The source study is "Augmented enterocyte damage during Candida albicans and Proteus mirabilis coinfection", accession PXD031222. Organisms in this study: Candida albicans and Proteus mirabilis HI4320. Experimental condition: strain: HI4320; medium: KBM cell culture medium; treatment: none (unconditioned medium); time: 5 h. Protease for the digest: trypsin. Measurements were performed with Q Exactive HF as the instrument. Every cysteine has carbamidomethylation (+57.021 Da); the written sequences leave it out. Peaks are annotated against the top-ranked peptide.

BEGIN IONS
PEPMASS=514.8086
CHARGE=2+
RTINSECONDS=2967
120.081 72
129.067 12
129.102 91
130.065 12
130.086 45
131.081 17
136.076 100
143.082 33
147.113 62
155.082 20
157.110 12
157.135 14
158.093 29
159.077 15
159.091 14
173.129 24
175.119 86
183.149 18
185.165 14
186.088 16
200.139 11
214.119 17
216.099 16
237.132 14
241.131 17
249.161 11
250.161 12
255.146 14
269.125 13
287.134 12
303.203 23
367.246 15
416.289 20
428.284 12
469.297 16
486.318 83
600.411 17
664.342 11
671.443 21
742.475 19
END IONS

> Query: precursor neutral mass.
Evaluating 2 × (m/z − 1.00728) gives 1027.603 Da.

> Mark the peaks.
y1 = 147.113, y3 = 303.203, y4 = 416.289, y6 = 600.411, y7 = 671.443, y8 = 742.475, b2 = 159.077, b3 = 287.134, y1-H2O = 129.102, y1-NH3 = 130.086, b3-H2O = 269.125, a2 = 131.081, int. AAA = 214.119

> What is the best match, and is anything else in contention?
- ASQAAAILGVK, probability 99%

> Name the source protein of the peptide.
DNA-binding protein (PMI1583, B4EY97, Proteus mirabilis), residues 98 to 108.

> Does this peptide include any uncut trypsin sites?
Missed cleavages: none.

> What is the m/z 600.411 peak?
m/z 600.411 is labelled y6, which refers to the last 6 residues (AILGVK), charge 1+.

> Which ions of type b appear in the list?
b2 and b3.